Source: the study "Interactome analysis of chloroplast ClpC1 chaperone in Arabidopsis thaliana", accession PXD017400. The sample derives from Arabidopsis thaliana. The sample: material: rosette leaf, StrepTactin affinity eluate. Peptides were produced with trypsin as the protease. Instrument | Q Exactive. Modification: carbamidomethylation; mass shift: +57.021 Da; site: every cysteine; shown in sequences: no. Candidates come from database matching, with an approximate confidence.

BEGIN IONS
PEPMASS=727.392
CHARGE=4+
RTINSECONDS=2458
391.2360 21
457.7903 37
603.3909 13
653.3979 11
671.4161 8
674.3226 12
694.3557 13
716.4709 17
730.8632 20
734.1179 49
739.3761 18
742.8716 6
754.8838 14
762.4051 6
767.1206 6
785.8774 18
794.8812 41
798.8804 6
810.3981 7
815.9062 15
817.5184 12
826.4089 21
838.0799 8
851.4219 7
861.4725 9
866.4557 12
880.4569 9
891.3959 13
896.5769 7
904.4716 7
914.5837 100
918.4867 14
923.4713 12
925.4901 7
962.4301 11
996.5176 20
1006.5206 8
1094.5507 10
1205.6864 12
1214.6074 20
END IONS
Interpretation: ADGDQKEFAKQELQLGSFPTILVFPK
Posterior probability: 90%
Modified residues: none; Monoisotopic mass: 2905.5226 Da; Intensity explained: 55%; Bonds covered: 12 of 25; Residues whose order the peaks leave open: A1-F8, K10-E12, G16-S17, L22-V23, F24-K26
Identified fragments: 391.2360 y3, 603.3909 y5, 716.4709 y6, 817.5184 y7, 914.5837 y8, 457.7903 y8++, 1205.6864 y11, 891.3959 b8, 962.4301 b9, 674.3226 b12++, 730.8632 b13++, 794.8812 b14++, 851.4219 b15++, 923.4713 b17++, 896.5769 y8-H2O, 785.8774 b14-H2O++, 671.4161 PTILVF internal